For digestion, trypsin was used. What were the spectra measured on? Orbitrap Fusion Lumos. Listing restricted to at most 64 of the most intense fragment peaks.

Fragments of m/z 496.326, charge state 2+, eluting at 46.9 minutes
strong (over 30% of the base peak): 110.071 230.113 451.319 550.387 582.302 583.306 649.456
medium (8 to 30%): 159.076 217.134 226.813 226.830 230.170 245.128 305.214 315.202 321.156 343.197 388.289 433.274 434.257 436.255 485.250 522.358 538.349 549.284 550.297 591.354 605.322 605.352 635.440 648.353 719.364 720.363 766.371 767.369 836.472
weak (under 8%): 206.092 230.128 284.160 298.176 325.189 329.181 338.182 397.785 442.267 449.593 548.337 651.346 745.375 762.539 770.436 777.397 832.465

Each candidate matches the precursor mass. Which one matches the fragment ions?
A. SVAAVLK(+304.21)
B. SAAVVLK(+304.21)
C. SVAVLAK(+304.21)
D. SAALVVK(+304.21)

Answer: D

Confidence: 98%
Fragment annotation:
ion	m/z
y2	550.387
y1	451.319
b3	230.113
y3	649.456
intact tag	305.214
b2	159.076
b4	343.197
a4	315.202
y4	762.539
b4-18	325.189
b5	442.267